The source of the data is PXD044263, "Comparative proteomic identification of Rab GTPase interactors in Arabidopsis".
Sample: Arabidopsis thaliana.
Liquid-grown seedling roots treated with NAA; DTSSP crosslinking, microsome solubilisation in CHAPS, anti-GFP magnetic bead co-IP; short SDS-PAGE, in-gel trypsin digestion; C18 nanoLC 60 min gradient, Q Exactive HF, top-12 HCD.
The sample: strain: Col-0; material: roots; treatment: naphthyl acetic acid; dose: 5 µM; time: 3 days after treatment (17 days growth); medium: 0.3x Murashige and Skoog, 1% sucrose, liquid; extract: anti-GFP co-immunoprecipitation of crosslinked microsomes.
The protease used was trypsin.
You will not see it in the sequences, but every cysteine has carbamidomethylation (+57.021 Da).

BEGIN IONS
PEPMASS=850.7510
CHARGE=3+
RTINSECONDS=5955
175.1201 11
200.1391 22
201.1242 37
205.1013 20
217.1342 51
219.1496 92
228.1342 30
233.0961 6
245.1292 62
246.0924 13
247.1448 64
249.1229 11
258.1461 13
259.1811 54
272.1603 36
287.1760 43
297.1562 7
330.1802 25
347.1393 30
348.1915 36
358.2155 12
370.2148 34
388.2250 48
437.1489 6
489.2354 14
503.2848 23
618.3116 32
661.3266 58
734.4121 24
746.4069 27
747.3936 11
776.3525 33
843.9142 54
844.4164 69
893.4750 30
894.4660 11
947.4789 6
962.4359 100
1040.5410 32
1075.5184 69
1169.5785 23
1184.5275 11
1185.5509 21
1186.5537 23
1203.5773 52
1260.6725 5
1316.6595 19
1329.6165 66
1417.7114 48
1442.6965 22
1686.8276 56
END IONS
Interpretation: VFTMNLSAPFICEFFKDVQEK (prob. 0.99)
Chemical formula: C118H176N26O33S2; Mass error: -0.9 ppm; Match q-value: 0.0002; Measured neutral mass: 2549.231 Da
What each peak is: 219.1496 (a2), 844.4164 (y13 2+ iso1), 1329.6165 (y10), 247.1448 (b2), 1686.8276 (y13), 843.9142 (y13 2+), 348.1915 (b3), 272.1603 (internal LSA), 618.3116 (y5), 1040.5410 (y8), 893.4750 (y7), 347.1393 (internal TMN), 746.4069 (y6), 330.1802 (b3-H2O), 503.2848 (y4), 1169.5785 (y9), 1442.6965 (y11), 258.1461 (y2-H2O), 358.2155 (internal PFI), 437.1489 (internal CEF)